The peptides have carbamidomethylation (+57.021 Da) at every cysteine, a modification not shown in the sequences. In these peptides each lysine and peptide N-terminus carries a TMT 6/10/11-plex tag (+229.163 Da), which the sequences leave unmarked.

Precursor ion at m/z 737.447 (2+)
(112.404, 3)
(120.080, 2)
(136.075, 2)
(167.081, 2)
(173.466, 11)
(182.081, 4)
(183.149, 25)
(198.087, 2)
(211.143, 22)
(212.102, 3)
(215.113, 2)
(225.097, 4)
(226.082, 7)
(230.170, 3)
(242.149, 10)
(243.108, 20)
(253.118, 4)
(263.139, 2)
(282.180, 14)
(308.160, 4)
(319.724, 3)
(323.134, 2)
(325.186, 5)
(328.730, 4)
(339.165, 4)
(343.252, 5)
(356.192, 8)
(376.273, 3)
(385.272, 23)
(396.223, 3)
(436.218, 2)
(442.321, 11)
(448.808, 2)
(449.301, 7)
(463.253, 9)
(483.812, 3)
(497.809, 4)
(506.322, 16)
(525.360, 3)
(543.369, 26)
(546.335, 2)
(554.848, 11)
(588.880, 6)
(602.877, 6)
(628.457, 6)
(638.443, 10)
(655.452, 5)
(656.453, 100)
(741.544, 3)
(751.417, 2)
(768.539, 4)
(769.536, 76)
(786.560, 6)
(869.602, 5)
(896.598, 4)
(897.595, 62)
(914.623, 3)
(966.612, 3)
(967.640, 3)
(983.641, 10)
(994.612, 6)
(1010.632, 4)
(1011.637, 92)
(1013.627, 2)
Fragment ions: 182.08 [y1], 253.12 [y2], 463.25 [y4], 343.25 [b1], 442.32 [b2], 543.37 [b3], 656.45 [b4], 769.54 [b5], 897.60 [b6], 1011.64 [b7], 525.36 [b3-H2O], 638.44 [b4-H2O], 994.61 [b7-NH3], 628.46 [a4], 741.54 [a5], 869.60 [a6], 983.64 [a7], 183.15 [internal PL-CO], 211.14 [internal PL], 212.10 [internal NP], 215.11 [internal QN-CO], 242.15 [internal IQ], 243.11 [internal QN], 282.18 [internal PLA], 325.19 [internal NPL], 356.19 [internal IQN], 396.22 [internal NPLA], 136.08 [immonium Y], 230.17 [whole tag]
Suggested sequence: LVTIIQNPLAY
Posterior probability: 99%
PTMs: only the fixed ones | Formula: C67[13C]4H117N14[15N]O18 | Intensity explained: 76% | Bond coverage: 9 of 10 | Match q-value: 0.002 | Organism: Chaetomium thermophilum | Neutral mass: 1472.879 Da | Residues the ladder does not order: P8-L9

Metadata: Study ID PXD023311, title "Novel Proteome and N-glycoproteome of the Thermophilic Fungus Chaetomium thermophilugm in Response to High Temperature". Organism: Thermochaetoides thermophila. Recorded for this sample: strain: CGMCC 3.17990; material: mycelium; medium: CCM medium; time: 3 days growth; temperature: 30, 50 and 55 °C mixed in one TMT set; fraction: 10. The sample was digested using trypsin. How were the spectra acquired? On Q Exactive Plus, using HCD.